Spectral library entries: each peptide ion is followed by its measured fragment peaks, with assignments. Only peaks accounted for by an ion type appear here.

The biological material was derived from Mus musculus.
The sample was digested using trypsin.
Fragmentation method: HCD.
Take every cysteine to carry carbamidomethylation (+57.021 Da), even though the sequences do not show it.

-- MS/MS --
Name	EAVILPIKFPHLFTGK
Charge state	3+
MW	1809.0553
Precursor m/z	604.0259
ProductMz | rel. int. [%] | assignment
129.102 | 67 | y1-H2O
130.086 | 21 | y1-NH3
147.112 | 32 | y1
173.091 | 36 | a2
183.076 | 17 | b2-H2O
201.087 | 54 | b2
204.134 | 15 | y2
282.144 | 20 | b3-H2O
300.155 | 37 | b3
305.181 | 13 | y3
339.239 | 13 | PIK internal
395.228 | 27 | b4-H2O
413.235 | 15 | b4
452.250 | 20 | y4
486.302 | 16 | PIKF internal
537.806 | 21 | y9 2+
642.874 | 100 | y11 2+
699.416 | 35 | y12 2+
702.389 | 14 | y6
799.442 | 63 | y7
946.511 | 41 | y8
1074.599 | 37 | y9
1284.730 | 18 | y11
Reliability: high

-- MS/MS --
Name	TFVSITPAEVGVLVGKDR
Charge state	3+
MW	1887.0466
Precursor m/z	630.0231
ProductMz | rel. int. [%] | assignment
175.119 | 31 | y1
221.128 | 100 | a2
249.123 | 51 | b2
270.145 | 6 | TPA internal
286.138 | 13 | EVG internal
298.140 | 10 | PAE internal
348.193 | 7 | b3
397.207 | 6 | PAEV internal
401.238 | 6 | VSIT internal
417.214 | 5 | b4-H2O
475.263 | 13 | y4
574.332 | 9 | y5
620.355 | 51 | y12 2+
670.880 | 29 | y13 2+
687.415 | 13 | y6
770.937 | 9 | y15 2+
820.478 | 7 | y16 2+
843.504 | 32 | y8
942.572 | 17 | y9
1071.612 | 8 | y10
1142.650 | 6 | y11
1143.644 | 6 | y11 iso1
1239.705 | 37 | y12
1340.742 | 5 | y13
Reliability: high

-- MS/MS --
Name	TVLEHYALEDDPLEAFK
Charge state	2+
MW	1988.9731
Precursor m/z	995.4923
ProductMz | rel. int. [%] | assignment
147.113 | 81 | y1
173.129 | 54 | a2
201.123 | 61 | b2
294.181 | 49 | y2
365.220 | 36 | y3
580.304 | 54 | b5
704.390 | 65 | y6
743.377 | 42 | b6
934.452 | 35 | y8
986.985 | 61 | p-NH3 2+
1247.638 | 100 | y11
Reliability: high

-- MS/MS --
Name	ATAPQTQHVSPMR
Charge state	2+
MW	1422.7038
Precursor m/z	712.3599
ProductMz | rel. int. [%] | assignment
110.072 | 3 | imm(H)
155.081 | 21 | b2-H2O
173.092 | 6 | b2
175.119 | 15 | y1
226.118 | 36 | b3-H2O
244.131 | 3 | b3
309.158 | 4 | PQT-H2O internal
327.166 | 6 | PQT internal
403.211 | 15 | y3
455.221 | 5 | PQTQ internal
490.244 | 30 | y4
533.758 | 4 | y9-NH3 2+
581.791 | 8 | y10-H2O 2+
582.289 | 10 | y10-NH3 2+
589.312 | 17 | y5
590.797 | 100 | y10 2+
626.316 | 24 | y11 2+
676.834 | 3 | y12 2+
691.353 | 4 | PQTQHV internal
703.846 | 10 | p-NH3 2+
726.373 | 25 | y6
854.423 | 14 | y7
934.472 | 6 | b9
955.476 | 26 | y8
1083.530 | 7 | y9
1180.589 | 27 | y10
Reliability: high

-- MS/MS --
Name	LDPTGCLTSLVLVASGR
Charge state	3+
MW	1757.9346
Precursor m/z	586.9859
ProductMz | rel. int. [%] | assignment
158.092 | 17 | y1-NH3
175.119 | 63 | y1
201.122 | 24 | a2
229.118 | 15 | b2
319.172 | 21 | y3
373.180 | 14 | y4-NH3
390.210 | 69 | y4
489.277 | 100 | y5
602.362 | 91 | y6
701.420 | 30 | y7
945.427 | 11 | b9
Reliability: high